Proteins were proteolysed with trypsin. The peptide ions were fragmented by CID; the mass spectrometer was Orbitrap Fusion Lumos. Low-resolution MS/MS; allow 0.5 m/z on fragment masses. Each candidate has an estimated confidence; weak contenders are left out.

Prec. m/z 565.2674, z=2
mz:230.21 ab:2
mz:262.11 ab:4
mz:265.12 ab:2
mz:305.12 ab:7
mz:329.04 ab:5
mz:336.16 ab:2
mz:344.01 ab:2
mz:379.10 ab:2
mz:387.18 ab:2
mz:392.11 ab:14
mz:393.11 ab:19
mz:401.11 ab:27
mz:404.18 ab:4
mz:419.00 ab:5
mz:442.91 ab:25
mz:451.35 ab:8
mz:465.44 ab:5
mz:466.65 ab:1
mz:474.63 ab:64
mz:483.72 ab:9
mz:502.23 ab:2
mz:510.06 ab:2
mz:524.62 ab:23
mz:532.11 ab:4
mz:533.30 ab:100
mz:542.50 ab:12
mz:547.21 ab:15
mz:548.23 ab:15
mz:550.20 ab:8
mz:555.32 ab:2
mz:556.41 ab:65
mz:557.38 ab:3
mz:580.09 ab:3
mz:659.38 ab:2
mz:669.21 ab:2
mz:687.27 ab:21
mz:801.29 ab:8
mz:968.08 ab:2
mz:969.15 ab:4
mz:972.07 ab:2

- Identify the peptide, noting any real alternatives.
  [TMTpro]-SGTHNM[Oxidation]Y (confident)

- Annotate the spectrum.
  y2 = 329.04; y3 = 442.91; y4 = 580.09; b1 = 392.11; b3 = 550.20; b4 = 687.27; b5 = 801.29; b5(2+) = 401.11; b6(2+) = 474.63; b3-18 = 532.11; b4-18 = 669.21; parent-18(2+) = 556.41